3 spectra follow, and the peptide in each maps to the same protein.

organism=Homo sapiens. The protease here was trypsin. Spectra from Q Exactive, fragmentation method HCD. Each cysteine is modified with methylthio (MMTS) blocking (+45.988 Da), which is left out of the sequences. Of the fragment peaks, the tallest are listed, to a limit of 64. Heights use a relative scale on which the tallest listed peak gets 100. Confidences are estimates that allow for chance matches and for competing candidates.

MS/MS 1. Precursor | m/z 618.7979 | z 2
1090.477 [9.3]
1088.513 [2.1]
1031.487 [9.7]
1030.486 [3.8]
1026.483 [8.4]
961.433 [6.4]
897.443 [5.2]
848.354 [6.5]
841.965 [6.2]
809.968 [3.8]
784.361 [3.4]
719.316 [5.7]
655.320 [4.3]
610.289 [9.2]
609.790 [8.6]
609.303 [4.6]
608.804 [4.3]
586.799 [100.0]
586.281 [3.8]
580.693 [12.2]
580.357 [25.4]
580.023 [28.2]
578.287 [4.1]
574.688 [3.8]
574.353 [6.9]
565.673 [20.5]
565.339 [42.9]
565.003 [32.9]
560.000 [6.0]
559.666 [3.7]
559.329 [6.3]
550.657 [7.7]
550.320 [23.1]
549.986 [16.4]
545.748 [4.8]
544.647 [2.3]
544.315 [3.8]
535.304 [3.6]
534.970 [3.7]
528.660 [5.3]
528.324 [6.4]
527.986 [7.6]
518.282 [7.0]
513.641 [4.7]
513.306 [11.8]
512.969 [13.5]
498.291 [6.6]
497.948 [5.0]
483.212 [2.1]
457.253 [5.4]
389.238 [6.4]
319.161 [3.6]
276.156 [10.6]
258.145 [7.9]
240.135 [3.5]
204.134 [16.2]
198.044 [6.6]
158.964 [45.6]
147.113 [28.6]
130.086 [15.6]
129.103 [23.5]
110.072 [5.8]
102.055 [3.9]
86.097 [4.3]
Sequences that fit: {"RKGDM[+15.9949]DELEK": "99%"}
Peak identities: 147.113 -> y1 | 276.156 -> y2 | 389.238 -> y3 | 518.282 -> y4 | 457.253 -> b4 | 719.316 -> b6 | 848.354 -> b7 | 961.433 -> b8 | 1090.477 -> b9 | 545.748 -> b9²⁺ | 129.103 -> y1-H2O | 130.086 -> y1-NH3 | 258.145 -> y2-H2O | 586.281 -> b5-H2O | 655.320 -> b6-CH4SO | 784.361 -> b7-CH4SO | 897.443 -> b8-CH4SO | 1026.483 -> b9-CH4SO | 586.799 -> p-CH4SO²⁺ | 609.790 -> p-H2O²⁺ | 610.289 -> p-NH3²⁺ | 86.097 -> imm L/I | 102.055 -> imm E

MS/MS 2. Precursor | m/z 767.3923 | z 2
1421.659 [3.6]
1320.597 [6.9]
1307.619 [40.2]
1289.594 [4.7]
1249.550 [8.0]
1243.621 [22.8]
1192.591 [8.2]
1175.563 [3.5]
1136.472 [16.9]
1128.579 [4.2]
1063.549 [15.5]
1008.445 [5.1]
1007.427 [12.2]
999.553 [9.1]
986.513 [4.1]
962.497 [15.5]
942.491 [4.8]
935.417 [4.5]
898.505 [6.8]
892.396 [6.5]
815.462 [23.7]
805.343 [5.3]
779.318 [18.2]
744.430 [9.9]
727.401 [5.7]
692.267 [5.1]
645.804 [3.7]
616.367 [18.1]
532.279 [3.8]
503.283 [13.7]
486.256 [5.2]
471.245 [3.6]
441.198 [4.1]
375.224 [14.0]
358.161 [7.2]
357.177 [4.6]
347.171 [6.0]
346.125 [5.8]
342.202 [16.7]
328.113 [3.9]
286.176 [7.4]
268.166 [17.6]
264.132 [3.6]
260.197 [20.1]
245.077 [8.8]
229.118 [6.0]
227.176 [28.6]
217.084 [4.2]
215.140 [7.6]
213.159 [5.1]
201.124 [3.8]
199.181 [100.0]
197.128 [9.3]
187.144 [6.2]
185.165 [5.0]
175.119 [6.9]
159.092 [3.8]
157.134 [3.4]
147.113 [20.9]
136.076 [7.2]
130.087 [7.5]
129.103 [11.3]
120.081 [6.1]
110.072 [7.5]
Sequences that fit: {"IIDETM[+15.9949]AQLQDLK": "99%"}
Peak identities: 147.113 -> y1 | 260.197 -> y2 | 375.224 -> y3 | 503.283 -> y4 | 616.367 -> y5 | 744.430 -> y6 | 815.462 -> y7 | 962.497 -> y8 | 1063.549 -> y9 | 532.279 -> y9²⁺ | 1192.591 -> y10 | 1307.619 -> y11 | 227.176 -> b2 | 342.202 -> b3 | 471.245 -> b4 | 129.103 -> y1-H2O | 130.087 -> y1-NH3 | 486.256 -> y4-NH3 | 727.401 -> y6-NH3 | 898.505 -> y8-CH4SO | 999.553 -> y9-CH4SO | 1175.563 -> y10-NH3 | 1243.621 -> y11-CH4SO | 645.804 -> y11-NH3²⁺ | 199.181 -> a2 | 201.124 -> internal ID-CO | 217.084 -> internal DE-CO | 229.118 -> internal ID | 245.077 -> internal DE | 328.113 -> internal DET-H2O | 346.125 -> internal DET | 357.177 -> internal LQD | 358.161 -> internal IDE

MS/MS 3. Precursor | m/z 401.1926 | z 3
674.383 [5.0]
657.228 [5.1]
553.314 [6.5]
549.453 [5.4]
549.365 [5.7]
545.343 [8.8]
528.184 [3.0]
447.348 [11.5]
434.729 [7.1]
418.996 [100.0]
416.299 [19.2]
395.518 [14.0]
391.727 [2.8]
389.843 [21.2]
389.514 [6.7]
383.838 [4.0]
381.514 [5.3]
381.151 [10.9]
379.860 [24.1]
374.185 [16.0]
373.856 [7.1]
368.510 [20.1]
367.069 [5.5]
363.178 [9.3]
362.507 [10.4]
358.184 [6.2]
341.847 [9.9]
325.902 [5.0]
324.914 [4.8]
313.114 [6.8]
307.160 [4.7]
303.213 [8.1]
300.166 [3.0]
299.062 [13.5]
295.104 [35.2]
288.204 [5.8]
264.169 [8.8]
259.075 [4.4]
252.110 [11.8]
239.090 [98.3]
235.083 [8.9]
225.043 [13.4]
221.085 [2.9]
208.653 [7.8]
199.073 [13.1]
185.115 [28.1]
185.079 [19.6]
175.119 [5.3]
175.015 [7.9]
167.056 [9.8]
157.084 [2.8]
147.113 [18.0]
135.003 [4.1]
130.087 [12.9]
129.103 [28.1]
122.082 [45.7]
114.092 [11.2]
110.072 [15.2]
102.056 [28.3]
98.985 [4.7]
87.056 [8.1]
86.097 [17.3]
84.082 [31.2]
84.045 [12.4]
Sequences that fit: {"NHEM[+15.9949]EEIRK": "99%"}
Peak identities: 147.113 -> y1 | 303.213 -> y2 | 416.299 -> y3 | 208.653 -> y3²⁺ | 545.343 -> y4 | 674.383 -> y5 | 363.178 -> y8³⁺ | 252.110 -> b2 | 381.151 -> b3 | 528.184 -> b4 | 657.228 -> b5 | 129.103 -> y1-H2O | 130.087 -> y1-NH3 | 264.169 -> y4-H2O²⁺ | 235.083 -> b2-NH3 | 87.056 -> a1 | 379.860 -> p-CH4SO³⁺ | 395.518 -> p-NH3³⁺ | 84.045 -> imm E-H2O | 84.082 -> imm K-NH3 | 86.097 -> imm L/I | 102.056 -> imm E | 110.072 -> imm H

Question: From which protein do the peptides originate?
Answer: Structural maintenance of chromosomes protein 1A (SMC1A, Q14683).

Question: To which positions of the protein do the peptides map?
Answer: RKGDMDELEK (329-338), IIDETMAQLQDLK (862-874), NHEMEEIRK (888-896).

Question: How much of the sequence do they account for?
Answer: 3% of the protein: 32 of 1233 residues.